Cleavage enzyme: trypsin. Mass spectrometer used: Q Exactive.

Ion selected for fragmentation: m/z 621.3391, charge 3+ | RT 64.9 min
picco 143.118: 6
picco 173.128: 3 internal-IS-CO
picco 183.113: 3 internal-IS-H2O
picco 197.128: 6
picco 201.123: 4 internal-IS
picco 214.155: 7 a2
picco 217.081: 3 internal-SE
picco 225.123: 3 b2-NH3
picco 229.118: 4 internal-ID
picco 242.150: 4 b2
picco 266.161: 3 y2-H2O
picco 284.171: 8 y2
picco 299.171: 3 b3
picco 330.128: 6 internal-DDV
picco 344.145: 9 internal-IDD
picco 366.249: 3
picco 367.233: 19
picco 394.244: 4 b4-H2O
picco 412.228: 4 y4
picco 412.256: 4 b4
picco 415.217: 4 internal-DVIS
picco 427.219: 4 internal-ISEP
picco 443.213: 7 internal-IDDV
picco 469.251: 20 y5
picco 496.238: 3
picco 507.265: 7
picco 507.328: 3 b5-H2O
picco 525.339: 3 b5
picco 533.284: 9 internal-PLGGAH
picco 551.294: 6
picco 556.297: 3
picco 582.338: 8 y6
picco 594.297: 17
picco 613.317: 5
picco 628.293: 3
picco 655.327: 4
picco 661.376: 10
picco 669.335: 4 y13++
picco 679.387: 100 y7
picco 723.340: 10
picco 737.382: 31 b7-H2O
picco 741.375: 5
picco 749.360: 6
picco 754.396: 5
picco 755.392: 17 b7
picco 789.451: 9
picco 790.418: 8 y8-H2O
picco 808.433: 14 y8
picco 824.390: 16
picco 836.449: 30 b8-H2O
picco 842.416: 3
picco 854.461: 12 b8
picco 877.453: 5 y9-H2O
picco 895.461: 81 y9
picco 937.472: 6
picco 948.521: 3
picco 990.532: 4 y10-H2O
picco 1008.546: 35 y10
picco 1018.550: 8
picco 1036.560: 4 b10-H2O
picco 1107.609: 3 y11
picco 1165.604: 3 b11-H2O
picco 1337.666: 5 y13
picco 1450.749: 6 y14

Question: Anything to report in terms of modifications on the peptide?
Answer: No, none to report.

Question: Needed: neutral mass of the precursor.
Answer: From (m/z − 1.00728) × 3 we get 1860.995 Da.

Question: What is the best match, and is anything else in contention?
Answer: QLGIIDDVISEPLGGAHK, 99%

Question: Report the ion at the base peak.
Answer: m/z 679.387 is assigned as y7, that is, the last 7 residues (PLGGAHK), charge 1+.

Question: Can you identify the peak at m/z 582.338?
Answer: The annotation at m/z 582.338 is y6, which stands for the last 6 residues (LGGAHK), charge 1+.

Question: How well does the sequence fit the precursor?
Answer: The expected m/z is 621.3388, making the error +0.5 ppm.

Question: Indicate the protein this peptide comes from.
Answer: Acetyl-coenzyme A carboxylase carboxyl transferase subunit alpha (accA, Q99TG3), residues 253 to 270.